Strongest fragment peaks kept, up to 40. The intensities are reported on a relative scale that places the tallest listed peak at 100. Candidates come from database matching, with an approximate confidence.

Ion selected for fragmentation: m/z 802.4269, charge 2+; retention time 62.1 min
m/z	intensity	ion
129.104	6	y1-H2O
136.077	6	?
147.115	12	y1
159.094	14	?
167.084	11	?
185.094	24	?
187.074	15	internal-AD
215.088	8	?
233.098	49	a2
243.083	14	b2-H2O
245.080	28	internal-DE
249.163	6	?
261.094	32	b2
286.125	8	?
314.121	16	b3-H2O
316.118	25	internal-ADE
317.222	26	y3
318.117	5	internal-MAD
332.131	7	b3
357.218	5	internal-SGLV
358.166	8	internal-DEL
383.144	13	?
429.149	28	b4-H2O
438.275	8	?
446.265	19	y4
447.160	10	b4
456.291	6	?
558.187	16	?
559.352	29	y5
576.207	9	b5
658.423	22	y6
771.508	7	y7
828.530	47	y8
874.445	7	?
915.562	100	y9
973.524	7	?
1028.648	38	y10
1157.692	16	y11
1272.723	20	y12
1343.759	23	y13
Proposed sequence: EMADELSGLVLEGLK (near certain)
Calculated mass: 1602.8175 Da
Intensity explained: 82%
Bond coverage: 12 of 14
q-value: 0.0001
Species: Carnobacterium maltaromaticum
Residues whose order the peaks leave open: E1-M2, G13-L14

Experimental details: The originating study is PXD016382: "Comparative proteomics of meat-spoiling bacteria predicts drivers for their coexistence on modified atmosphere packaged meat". For digestion, trypsin was used. Setup: Q Exactive HF-X, HCD.